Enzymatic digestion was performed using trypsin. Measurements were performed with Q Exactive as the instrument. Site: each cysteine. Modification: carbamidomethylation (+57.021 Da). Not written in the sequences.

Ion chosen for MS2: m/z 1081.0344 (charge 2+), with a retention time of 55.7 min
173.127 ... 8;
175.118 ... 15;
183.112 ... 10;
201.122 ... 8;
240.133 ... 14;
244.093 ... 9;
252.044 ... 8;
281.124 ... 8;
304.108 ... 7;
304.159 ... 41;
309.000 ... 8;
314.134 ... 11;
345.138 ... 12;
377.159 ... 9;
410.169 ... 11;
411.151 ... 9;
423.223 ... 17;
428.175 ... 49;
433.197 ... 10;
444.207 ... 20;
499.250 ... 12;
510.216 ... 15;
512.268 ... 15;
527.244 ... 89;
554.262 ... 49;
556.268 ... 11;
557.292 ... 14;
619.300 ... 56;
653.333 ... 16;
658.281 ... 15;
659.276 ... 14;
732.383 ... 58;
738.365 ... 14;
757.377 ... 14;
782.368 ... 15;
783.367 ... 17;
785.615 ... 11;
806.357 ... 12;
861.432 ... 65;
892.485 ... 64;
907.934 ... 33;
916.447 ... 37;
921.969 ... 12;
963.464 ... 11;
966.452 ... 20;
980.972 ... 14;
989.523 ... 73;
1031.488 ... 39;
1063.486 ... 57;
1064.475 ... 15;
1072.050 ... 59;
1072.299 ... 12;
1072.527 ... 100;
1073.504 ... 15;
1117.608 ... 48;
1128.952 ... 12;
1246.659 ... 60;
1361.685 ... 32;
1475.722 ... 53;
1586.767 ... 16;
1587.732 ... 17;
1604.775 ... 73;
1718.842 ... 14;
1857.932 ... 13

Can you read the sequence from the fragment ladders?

In neutral form, the 2+ precursor at m/z 1081.0344 has a mass of 2160.054 Da.

y ladder, starting at 19.018 for water plus a proton, read from the C-terminus:
y1 175.118: +156.100 = R
y2 304.159: +129.041 = E
y3 433.197: +129.038 = E
y5 619.300: +186.103 = maybe S + V; order not shown
y6 732.383: +113.083 = L/I
y7 861.432: +129.049 = E
y8 989.523: +128.091 = K
y9 1117.608: +128.085 = K
y10 1246.659: +129.051 = E
y11 1361.685: +115.026 = D
y12 1475.722: +114.037 = N
y13 1604.775: +129.053 = E
Delta mass, final y ion to intact peptide (MH+): 556.29 = a gap of unknown composition

The b ladder begins at 1.007 (a proton) and is read from the N-terminus:
b2 201.122: +200.115 = maybe L/I + S, or T + V; order not shown
b4 444.207: +243.085 = maybe D + Q, or E + N, or G + W; order not shown
b5 557.292: +113.085 = L/I

That gives <200.115><243.085>LENDEKKEL<186.103>EER; these steps do not settle the rest. L = Leu or Ile.

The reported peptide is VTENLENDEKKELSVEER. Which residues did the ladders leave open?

The gap of 200.115 is VT, calculated 200.116.
The gap of 243.085 is EN, calculated 243.086.
The gap of 186.103 is SV, calculated 186.100.
The whole peptide comes to 2160.055 Da, against 2160.054 measured.

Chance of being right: 99%
Peak assignments: 1072.527 -> prec-NH3++, 989.523 -> y(8), 1604.775 -> y(13), 861.432 -> y(7), 1246.659 -> y(10), 732.383 -> y(6), 619.300 -> y(5), 1475.722 -> y(12), 1117.608 -> y(9), 304.159 -> y(2), 1031.488 -> y(17)++, 916.447 -> y(15)++, 907.934 -> y(15)-NH3++, 1361.685 -> y(11), 444.207 -> b(4), 1587.732 -> y(13)-NH3, 1586.767 -> y(13)-H2O, 175.118 -> y(1), 782.368 -> b(7)-H2O, 980.972 -> y(16)++, 738.365 -> y(12)++, 557.292 -> b(5), 1857.932 -> b(16), 345.138 -> int(TEN), 183.112 -> b(2)-H2O, 433.197 -> y(3), 244.093 -> int(EN), 201.122 -> b(2), 173.127 -> a(2)